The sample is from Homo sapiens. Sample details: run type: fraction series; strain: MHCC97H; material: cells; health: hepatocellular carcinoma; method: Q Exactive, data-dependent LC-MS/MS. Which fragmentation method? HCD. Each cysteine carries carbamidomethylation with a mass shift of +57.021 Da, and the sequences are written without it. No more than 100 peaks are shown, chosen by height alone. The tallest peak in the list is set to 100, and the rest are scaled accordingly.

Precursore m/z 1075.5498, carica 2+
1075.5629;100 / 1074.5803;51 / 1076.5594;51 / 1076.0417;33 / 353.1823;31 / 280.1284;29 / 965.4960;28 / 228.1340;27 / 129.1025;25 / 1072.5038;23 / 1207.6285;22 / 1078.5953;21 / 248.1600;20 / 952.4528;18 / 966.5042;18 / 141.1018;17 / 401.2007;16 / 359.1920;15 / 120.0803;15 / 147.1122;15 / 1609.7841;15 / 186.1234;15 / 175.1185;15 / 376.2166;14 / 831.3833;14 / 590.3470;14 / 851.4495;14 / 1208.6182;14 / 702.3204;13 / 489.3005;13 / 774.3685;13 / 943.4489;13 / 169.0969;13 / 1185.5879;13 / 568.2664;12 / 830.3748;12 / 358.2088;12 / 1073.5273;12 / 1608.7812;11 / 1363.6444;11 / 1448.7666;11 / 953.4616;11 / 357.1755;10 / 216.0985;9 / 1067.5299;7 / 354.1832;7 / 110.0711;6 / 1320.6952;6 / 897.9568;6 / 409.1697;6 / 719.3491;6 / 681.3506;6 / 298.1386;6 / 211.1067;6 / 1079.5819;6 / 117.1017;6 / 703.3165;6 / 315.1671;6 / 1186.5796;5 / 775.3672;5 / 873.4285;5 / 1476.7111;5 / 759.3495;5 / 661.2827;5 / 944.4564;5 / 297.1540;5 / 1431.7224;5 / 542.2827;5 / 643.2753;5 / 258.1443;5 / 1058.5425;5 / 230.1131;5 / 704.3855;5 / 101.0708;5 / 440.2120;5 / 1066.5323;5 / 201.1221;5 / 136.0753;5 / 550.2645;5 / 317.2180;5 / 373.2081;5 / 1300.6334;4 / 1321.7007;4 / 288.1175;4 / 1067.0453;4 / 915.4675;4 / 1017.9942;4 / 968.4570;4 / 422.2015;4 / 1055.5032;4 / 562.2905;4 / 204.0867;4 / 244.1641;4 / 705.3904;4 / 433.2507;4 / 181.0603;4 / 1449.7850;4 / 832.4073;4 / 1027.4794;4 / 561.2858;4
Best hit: [+43.0058]-IQEKCQLEINFNTLQTK
Est. probability: 0.99
Formula: C92H152N26O31S; Calculated mass: 2149.0838 Da; Explained intensity: 41%; Backbone bonds with an ion: 13 of 16; From protein: Alpha-actinin-3 (ACTN3, Q08043); Taxon: Homo sapiens; Residues whose order the peaks leave open: I1-K4
Peak labels:
y1	147.1122
y2	248.1600
y3	376.2166
y4	489.3005
y5	590.3470
y6	704.3855
y7	851.4495
y8	965.4960
y9	1078.5953
y10	1207.6285
y11	1320.6952
y12	1448.7666
y13	1608.7812
b4	542.2827
b5	702.3204
b6	830.3748
b7	943.4489
b8	1072.5038
b9	1185.5879
b13 2+	831.3833
y3-H2O	358.2088
y3-NH3	359.1920
y12-NH3	1431.7224
a1	129.1025
a7	915.4675
prec-H2O 2+	1066.5323
internal-NT	216.0985
internal-IN	228.1340
internal-QT	230.1131
internal-EK	258.1443
internal-EIN	357.1755
imm Q	101.0708
imm F	120.0803
y6 isotope	705.3904
b7 isotope	944.4564
y8 isotope	966.5042
y11 isotope	1321.7007
y13 isotope	1609.7841